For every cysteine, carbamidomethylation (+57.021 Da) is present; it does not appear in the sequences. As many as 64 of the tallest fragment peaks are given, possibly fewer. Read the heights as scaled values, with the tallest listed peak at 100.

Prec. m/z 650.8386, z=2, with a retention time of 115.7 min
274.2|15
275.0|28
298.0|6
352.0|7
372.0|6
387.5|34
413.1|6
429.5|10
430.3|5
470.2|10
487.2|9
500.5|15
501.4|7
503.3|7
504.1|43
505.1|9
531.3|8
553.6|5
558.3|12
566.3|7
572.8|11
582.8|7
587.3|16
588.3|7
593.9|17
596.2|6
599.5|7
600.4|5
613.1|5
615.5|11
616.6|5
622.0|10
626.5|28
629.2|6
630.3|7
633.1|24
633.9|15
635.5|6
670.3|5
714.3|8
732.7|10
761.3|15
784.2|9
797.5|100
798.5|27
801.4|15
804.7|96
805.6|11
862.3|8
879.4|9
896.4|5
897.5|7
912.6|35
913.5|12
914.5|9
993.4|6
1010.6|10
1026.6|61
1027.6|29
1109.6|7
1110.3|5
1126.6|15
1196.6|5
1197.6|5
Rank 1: NCNDPLSILVR
Confidence in the match: 99%
Lower-ranked matches: none in contention
Mods: only the fixed ones; Formula: C54H93N17O18S; Theoretical neutral mass: 1299.6605 Da; Error: +1.6 ppm; Share of listed intensity explained: 55%; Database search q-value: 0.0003; Precursor neutral mass: 1299.663 Da
Interpreted peaks:
| m/z | ion |
|---|---|
| 274.2 | y2 |
| 275.0 | b2 |
| 372.0 | b3-NH3 |
| 387.5 | y3 |
| 487.2 | b4-NH3 |
| 500.5 | y4 |
| 504.1 | b4 |
| 505.1 | b4 13C |
| 587.3 | y5 |
| 588.3 | y5 13C |
| 593.9 | y10++ |
| 714.3 | b6 |
| 784.2 | b7-NH3 |
| 797.5 | y7 |
| 798.5 | y7 13C |
| 801.4 | b7 |
| 896.4 | b8-H2O |
| 897.5 | b8-NH3 |
| 912.6 | y8 |
| 913.5 | y8 13C |
| 1026.6 | y9 |
| 1027.6 | y9 13C |
| 1109.6 | b10-NH3 |
| 1126.6 | b10 |

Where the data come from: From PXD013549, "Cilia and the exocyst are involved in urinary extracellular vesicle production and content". organism=Canis lupus familiaris. Experimental condition: strain: MDCK; material: extracellular vesicles from conditioned medium; medium: MEM with 5% exosome-depleted FBS; extract: ultracentrifugation pellet, tryptic digest. Proteins were cut into peptides with trypsin. Recorded on LTQ Orbitrap Elite. Fragments were measured at unit resolution, so match them within 0.5 m/z.